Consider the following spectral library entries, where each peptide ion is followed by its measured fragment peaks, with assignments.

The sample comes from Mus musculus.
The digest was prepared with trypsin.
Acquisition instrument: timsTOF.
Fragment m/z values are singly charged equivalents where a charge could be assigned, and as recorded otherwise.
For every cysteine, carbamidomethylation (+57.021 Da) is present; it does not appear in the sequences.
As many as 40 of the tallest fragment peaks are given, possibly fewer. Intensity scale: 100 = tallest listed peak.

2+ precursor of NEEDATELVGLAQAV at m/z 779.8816
[110.071, 23%]
[118.086, 31%] y1
[120.081, 100%]
[129.102, 21%]
[136.076, 51%]
[143.118, 35%]
[147.113, 12%]
[152.057, 15%]
[159.091, 17%]
[165.102, 32%]
[171.113, 33%] y2-H2O
[183.076, 16%]
[189.123, 32%] y2
[200.103, 87%]
[201.123, 13%]
[213.087, 19%]
[216.098, 22%] a2
[226.082, 14%] b2-H2O
[228.134, 16%]
[230.113, 100%]
[242.149, 29%] GLA internal
[244.092, 43%] b2
[271.139, 23%] AQA internal
[299.171, 28%] y3-H2O
[300.154, 19%] y3-NH3
[308.105, 12%]
[313.187, 13%] LAQ internal
[317.182, 16%] y3
[353.183, 13%]
[370.209, 15%] y4-H2O
[373.135, 13%] b3
[441.246, 20%]
[488.161, 12%] b4
[771.266, 14%]
[884.359, 16%] b8-H2O
[902.365, 18%] b8
[979.547, 16%]
[1040.449, 14%] b10-H2O
[1058.462, 29%] b10
[1250.700, 17%]
Conf.: 99%

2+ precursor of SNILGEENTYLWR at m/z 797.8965
[110.072, 8%]
[112.051, 5%]
[120.081, 20%]
[129.102, 12%]
[136.062, 4%]
[136.075, 17%] Y immonium
[143.118, 12%]
[147.113, 4%]
[152.057, 8%]
[157.061, 4%]
[159.092, 4%] W immonium
[173.128, 6%]
[174.087, 3%] a2
[175.119, 15%] y1
[185.055, 7%] b2-NH3
[197.128, 4%]
[199.180, 5%]
[200.140, 6%] NI-CO internal
[201.123, 7%]
[202.082, 100%] b2
[215.139, 3%]
[226.119, 4%]
[228.134, 6%] NI internal
[229.118, 4%]
[235.108, 3%]
[242.150, 4%]
[270.145, 7%]
[287.171, 11%] a3
[315.166, 44%] b3
[361.197, 8%] y2
[474.283, 7%] y3
[637.342, 5%] y4
[738.397, 3%] y5
[852.437, 12%] y6
[981.478, 16%] y7
[1110.522, 10%] y8
[1149.526, 4%] y9-H2O
[1167.543, 85%] y9
[1262.618, 3%] y10-H2O
[1280.625, 40%] y10
Conf.: 99%

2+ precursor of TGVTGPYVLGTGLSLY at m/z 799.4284
[110.072, 25%]
[112.051, 17%]
[120.081, 83%]
[129.103, 42%]
[136.076, 87%] Y immonium
[143.118, 24%] LG-CO internal
[152.057, 33%]
[159.077, 24%] b2
[159.092, 21%]
[165.055, 24%]
[171.113, 16%] LG internal
[173.129, 67%] VT-CO internal
[175.120, 14%]
[182.082, 56%] y1
[183.113, 26%] VT-H2O internal
[187.108, 18%]
[187.144, 18%]
[200.140, 23%]
[201.124, 91%] VT internal
[215.139, 15%]
[226.119, 17%]
[228.135, 14%]
[240.135, 30%] b3-H2O
[258.145, 55%] b3
[295.166, 40%] y2
[318.146, 14%] GPY internal
[341.183, 17%] b4-H2O
[359.193, 33%] b4
[398.205, 23%] b5-H2O
[416.212, 31%] b5
[511.290, 19%]
[518.262, 22%]
[757.388, 24%] b8-H2O
[775.402, 42%] b8
[870.474, 22%] b9-H2O
[888.490, 30%] b9
[1085.575, 19%]
[1103.572, 15%] b12
[1285.686, 17%] b14-H2O
[1598.760, 100%]
Conf.: 99%